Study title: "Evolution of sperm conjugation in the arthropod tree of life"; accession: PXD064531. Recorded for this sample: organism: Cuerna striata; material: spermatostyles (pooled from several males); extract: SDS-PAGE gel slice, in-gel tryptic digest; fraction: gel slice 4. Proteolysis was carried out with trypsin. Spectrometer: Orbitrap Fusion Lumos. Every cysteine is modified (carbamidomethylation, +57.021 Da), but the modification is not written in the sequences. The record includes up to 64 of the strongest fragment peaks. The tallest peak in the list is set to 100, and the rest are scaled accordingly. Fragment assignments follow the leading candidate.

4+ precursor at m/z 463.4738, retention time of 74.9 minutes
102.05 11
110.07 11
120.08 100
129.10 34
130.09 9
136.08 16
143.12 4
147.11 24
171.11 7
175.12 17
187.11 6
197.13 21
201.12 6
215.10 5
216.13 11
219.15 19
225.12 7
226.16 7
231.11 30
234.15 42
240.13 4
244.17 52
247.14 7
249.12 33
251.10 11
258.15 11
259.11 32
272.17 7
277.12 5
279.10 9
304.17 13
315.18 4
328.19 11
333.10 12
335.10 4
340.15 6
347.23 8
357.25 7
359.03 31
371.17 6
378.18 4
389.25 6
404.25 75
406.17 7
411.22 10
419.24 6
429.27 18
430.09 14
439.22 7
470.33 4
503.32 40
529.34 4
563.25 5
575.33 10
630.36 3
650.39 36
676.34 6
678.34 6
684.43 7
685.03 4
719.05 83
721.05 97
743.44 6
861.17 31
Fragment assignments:
- 175.12: y1
- 272.17: y2
- 419.24: y3
- 575.33: y5
- 258.15: b2
- 240.13: b2-H2O
- 102.05: a1
- 120.08: F immonium
What it could be:
1. EKEEFENPCLGVFPR | 0.90
PTMs: only the fixed ones
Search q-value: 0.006
Precursor neutral mass: 1849.866 Da
Residues whose order the peaks leave open: E1-K2, E3-L10, G11-V12